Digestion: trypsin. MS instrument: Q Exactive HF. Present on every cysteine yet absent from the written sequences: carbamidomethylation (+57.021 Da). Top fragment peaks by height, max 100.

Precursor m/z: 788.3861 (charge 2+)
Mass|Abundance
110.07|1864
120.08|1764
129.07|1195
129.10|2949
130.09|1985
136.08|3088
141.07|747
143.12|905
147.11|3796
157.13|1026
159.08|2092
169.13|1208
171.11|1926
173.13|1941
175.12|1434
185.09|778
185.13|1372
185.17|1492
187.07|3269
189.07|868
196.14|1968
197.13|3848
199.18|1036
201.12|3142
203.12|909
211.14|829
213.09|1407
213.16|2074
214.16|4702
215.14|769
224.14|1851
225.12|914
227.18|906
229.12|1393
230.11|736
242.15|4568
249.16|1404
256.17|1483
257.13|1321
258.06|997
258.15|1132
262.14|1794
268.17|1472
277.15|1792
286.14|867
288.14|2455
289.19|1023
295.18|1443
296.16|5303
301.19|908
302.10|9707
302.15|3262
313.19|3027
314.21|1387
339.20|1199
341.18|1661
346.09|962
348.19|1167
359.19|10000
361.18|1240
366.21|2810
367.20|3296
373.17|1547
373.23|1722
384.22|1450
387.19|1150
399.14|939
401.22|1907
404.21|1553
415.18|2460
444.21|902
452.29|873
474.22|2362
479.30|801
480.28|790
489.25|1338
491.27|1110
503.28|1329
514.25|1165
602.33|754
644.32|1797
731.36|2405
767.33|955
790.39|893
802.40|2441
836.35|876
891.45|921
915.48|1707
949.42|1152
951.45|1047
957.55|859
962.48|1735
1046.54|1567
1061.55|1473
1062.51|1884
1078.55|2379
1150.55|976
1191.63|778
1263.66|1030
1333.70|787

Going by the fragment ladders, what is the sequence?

The precursor m/z of 788.3861 at charge 2+ translates to a neutral mass of 1574.758 Da.

Stepping through the y ions from the C-terminus, beginning from water plus a proton (19.018):
y1 147.11: +128.09 = K
y ion 491.27: +344.16 = an unassigned stretch
y ion 836.35: +345.08 = an unassigned stretch
y ion 949.42: +113.07 = L/I
y ion 1062.51: +113.09 = L/I
Delta mass, final y ion to intact peptide (MH+): 513.25 = an unassigned stretch

b series from the N-terminal end, starting value H+ (1.007):
b ion 187.07: +186.06 = a gap that fits W, or A + D, or E + G (order open)
b ion 302.10: +115.03 = D
b ion 415.18: +113.08 = L/I
b ion 514.25: +99.07 = V

Reading, N- to C-terminus: {186.06}DLVLL{345.08}{344.16}K (unresolved stretches are given as masses). Each L may be isoleucine.

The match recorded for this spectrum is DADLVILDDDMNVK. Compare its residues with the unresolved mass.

186.06: DA, 186.064 by calculation
345.08: DDD, 345.081 by calculation
344.16: MNV, 344.152 by calculation
The whole peptide comes to 1574.750 Da, against 1574.758 measured.

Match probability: 0.99
Assignments: 147.11 y1 | 491.27 y4 | 836.35 y7 | 949.42 y8 | 1062.51 y9 | 187.07 b2 | 302.10 b3 | 415.18 b4 | 514.25 b5 | 129.10 y1-H2O | 130.09 y1-NH3 | 159.08 a2 | 387.19 a4
Probably co-isolated: QLAAIYLASGIDPDK, charge 2, m/z 787.93; its peaks: 242.15 b2 | 262.14 y2 | 313.19 b3 | 359.19 y3 | 384.22 b4 | 474.22 y4 | 644.32 y6 | 731.36 y7 | 802.40 y8 | 915.48 y9 | 1078.55 y10 | 1191.63 y11 | 1333.70 y13